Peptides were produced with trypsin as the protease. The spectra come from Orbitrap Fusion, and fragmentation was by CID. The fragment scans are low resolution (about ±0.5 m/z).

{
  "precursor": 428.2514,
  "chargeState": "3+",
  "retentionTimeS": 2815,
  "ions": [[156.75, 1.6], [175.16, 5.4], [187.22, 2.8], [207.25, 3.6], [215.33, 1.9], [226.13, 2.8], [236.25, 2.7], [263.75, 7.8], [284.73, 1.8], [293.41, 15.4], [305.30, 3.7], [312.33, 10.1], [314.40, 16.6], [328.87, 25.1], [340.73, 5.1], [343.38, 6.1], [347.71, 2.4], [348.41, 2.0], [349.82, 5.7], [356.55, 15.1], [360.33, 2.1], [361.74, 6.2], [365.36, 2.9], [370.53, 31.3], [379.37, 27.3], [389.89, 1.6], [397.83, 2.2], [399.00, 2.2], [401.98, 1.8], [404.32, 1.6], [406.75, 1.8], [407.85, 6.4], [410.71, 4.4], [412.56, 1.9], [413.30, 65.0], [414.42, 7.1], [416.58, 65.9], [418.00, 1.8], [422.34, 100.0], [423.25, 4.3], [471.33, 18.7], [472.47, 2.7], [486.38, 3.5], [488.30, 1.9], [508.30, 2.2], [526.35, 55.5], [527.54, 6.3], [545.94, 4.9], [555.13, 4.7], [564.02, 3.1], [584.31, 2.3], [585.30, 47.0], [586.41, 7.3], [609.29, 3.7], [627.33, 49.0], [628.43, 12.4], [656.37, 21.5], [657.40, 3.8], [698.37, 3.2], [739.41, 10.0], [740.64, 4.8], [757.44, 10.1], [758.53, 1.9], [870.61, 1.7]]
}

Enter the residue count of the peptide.
Number of residues: 9.

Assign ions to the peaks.
ion	m/z
y1	175.16
y4^2	263.75
b3^2	293.41
y2	312.33
y5^2 or y8^3	314.40
b4^2	328.87
b1	343.38
y6^2	349.82
b5-H2O^2	370.53
b5^2	379.37
y3	413.30
y3+i	414.42
precursor-H2O^3	422.34
b2	471.33
b2+i	472.47
b7^2	486.38
y4-H2O	508.30
y4	526.35
y4+i	527.54
b3	585.30
b3+i	586.41
y5	627.33
y5+i	628.43
b4	656.37
b4+i	657.40
y6	698.37
b5-H2O	739.41
b5	757.44
b5+i	758.53
b6	870.61

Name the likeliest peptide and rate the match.
[TMT6plex]-LQNATLTHR
ID confidence: 99%

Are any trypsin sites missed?
The peptide contains none.

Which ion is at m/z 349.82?
The ion y6^2 accounts for m/z 349.82: the last 6 residues (ATLTHR), charge 2+.

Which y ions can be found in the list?
y1, y2, y3, y4, y5 and y6.